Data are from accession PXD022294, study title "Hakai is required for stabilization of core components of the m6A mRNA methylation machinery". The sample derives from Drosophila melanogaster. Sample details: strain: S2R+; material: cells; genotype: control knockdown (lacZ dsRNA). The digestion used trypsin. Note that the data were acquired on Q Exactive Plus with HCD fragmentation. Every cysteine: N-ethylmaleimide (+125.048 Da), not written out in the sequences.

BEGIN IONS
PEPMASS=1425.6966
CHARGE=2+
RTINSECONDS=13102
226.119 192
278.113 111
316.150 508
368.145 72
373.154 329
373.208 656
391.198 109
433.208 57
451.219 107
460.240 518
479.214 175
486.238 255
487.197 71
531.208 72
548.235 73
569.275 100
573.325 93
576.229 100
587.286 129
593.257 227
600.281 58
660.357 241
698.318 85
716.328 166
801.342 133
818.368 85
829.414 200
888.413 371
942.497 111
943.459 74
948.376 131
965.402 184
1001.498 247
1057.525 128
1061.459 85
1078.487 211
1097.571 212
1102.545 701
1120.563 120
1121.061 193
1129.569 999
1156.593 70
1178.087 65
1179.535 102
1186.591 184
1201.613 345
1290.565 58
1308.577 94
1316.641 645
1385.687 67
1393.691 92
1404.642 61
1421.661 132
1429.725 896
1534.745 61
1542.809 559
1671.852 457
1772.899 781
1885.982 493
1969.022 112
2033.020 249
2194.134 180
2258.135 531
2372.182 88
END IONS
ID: SDLYNPQM(ox)LTEILDVTLCSLSPEK, probability 99%
Modified residues: oxidation on M8 | Monoisotopic mass: 2849.3715 Da | Mass error: +2.5 ppm | Explained intensity: 92% | Backbone bonds with an ion: 18 of 23 | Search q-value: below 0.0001 | Order not fixed by the main ion series: S1-L3, P6-Q7, P22-K24
Marked peaks: y19++ 1129.569; y12 1429.725; y15 1772.899; y9 1102.545; y3 373.208; y11 1316.641; y13 1542.809; y19 2258.135; y4 460.240; b3 316.150; y16 1885.982; y14 1671.852; y7 888.413; y10 1201.613; internal PQM(ox) 373.154; internal PQM(ox)L 486.238; y17 2033.020; y8 1001.498; y6 660.357; b5 593.257; y19-CH4SO++ 1097.571; b9 1078.487; y19-NH3++ 1121.061; internal PQ 226.119; b8 965.402; y20++ 1186.591; y19-CH4SO 2194.134; b4 479.214; internal PQM(ox)LTE 716.328; b7-NH3 801.342; b12 1421.661; b8-NH3 948.376; internal PQM(ox)LT 587.286; y19-H2O++ 1120.563; y17-CH4SO 1969.022; internal YN 278.113; internal LYN 391.198; a4 451.219; b10 1179.535; b5-NH3 576.229; b11 1308.577; y5 573.325; p-CH4SO++ 1393.691; y20 2372.182; b7 818.368; b9-NH3 1061.459; internal NPQM(ox) 487.197; y20-NH3++ 1178.087; b12-NH3 1404.642; b13 1534.745; b11-H2O 1290.565